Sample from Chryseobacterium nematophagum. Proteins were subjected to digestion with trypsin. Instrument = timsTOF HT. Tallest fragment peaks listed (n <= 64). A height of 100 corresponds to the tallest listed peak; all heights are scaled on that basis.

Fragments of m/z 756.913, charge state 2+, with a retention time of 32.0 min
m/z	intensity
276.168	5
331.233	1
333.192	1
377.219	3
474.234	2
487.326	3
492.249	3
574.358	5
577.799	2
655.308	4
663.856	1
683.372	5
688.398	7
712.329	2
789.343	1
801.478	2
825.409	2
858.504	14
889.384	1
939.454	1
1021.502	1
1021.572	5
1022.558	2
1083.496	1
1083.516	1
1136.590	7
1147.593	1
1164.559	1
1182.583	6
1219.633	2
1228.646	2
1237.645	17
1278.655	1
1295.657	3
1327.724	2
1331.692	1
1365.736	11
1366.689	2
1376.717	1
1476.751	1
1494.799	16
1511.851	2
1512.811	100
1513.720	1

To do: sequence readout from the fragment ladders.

The precursor ion (m/z 756.913, charge 2+) has a neutral mass of 1511.811 Da.

y series | from C-terminus | start H2O + H+ (19.018):
y? 331.233: +312.215 = perhaps R + R
y? 487.326: +156.093 = a gap consistent with R, or G + V
y? 574.358: +87.032 = S
y? 688.398: +114.040 = N
y? 801.478: +113.080 = L/I
y? 858.504: +57.026 = G
y? 1021.572: +163.068 = Y
y? 1136.590: +115.018 = D
y? 1237.645: +101.055 = T
y? 1365.736: +128.091 = K
From: last y ion; to: whole peptide (MH+); difference: 147.08 = F

Reading the b ions from the N-terminus, with a proton (1.007) as the start:
b2 276.168: +275.161 = a gap consistent with F + K
b3 377.219: +101.051 = T
b4 492.249: +115.030 = D
b5 655.308: +163.059 = Y
b6 712.329: +57.021 = G
b7 825.409: +113.080 = L/I
b8 939.454: +114.045 = N
b10 1083.516: +144.062 = a gap consistent with G + S
b11 1182.583: +99.067 = V
b12 1295.657: +113.074 = L/I
b13 1366.689: +71.032 = A
From the last b ion to the whole peptide (MH+ - H2O): 128.12 = K

b 1083.516 plus y 487.326 differs from the neutral mass plus two protons by 57.02 = G

The matching peptide is FKTDYGLNSGVIAK; 1511.798 Da is its calculated mass. The masses do not tell L from I, so that choice is not read from the ladders.

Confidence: 0.99
Identified fragments: 331.233 = y3, 487.326 = y5, 574.358 = y6, 688.398 = y7, 801.478 = y8, 858.504 = y9, 1021.572 = y10, 1136.590 = y11, 1237.645 = y12, 1365.736 = y13, 683.372 = y13(2+), 276.168 = b2, 377.219 = b3, 492.249 = b4, 655.308 = b5, 712.329 = b6, 825.409 = b7, 939.454 = b8, 1083.516 = b10, 1182.583 = b11, 1295.657 = b12, 1366.689 = b13, 1219.633 = y12-H2O, 474.234 = b4-H2O, 1164.559 = b11-H2O, 1278.655 = b12-NH3, 1512.811 = prec